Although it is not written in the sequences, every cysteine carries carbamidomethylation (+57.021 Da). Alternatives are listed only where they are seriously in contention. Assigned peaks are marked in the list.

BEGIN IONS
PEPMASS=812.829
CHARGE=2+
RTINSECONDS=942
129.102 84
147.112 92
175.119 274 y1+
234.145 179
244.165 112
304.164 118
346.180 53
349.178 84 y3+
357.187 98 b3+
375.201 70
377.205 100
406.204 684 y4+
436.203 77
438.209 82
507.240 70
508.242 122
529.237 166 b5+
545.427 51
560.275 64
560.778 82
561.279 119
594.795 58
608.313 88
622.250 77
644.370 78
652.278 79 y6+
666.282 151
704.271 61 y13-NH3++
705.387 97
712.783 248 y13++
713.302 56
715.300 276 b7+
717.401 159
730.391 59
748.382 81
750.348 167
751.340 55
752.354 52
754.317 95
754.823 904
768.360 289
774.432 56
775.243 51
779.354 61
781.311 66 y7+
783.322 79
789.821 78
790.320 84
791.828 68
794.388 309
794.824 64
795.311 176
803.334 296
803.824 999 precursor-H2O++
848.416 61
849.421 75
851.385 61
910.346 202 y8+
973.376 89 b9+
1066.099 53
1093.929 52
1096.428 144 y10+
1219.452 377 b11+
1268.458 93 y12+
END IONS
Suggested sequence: AERGDADEEMDGSSR
P(correct): 99%
Competing matches: none close
Calculated monoisotopic mass: 1623.6431 Da | Matched intensity: 41% | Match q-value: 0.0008 | Precursor neutral mass: 1623.643 Da | Order not shown by the fragments: A1-E2, G4-D5, A6-D7, M10-D11

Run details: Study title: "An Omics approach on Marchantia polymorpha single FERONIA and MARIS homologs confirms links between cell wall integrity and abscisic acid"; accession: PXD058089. The sample was obtained from Marchantia polymorpha. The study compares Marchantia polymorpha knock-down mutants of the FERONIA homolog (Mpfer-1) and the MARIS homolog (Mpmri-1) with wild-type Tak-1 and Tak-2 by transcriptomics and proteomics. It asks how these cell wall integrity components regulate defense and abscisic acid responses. The digest was prepared with trypsin. Note that the data were acquired on Q Exactive Plus with HCD fragmentation.